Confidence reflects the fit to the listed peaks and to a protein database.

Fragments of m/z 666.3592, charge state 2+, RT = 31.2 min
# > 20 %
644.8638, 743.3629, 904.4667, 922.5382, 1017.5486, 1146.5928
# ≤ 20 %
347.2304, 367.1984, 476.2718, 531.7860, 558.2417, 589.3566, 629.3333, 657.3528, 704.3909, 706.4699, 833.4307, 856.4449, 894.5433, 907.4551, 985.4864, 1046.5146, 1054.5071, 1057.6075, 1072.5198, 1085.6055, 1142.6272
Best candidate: K(+57.02)ELAEDIESLK [0.60]; or (+57.02)-KELAEDIESLK [0.30]
Interpreted peaks (best match):
mz,ion
1017.5486,y(9)
1146.5928,y(10)
904.4667,y(8)
743.3629,b(6)
1072.5198,b(9)
347.2304,y(3)
856.4449,b(7)
1054.5071,b(9)-H2O
985.4864,b(8)
833.4307,y(7)
589.3566,y(5)
657.3528,precursor-H2O^2
476.2718,y(4)
704.3909,y(6)

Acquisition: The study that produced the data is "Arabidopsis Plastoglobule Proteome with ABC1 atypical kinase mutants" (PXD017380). The specimen is from Arabidopsis thaliana. Sample details: strain: Col-0; time: 2.5 weeks growth; medium: soil, 16 hour photoperiod. The protease used was trypsin. Note that the instrument was Q Exactive.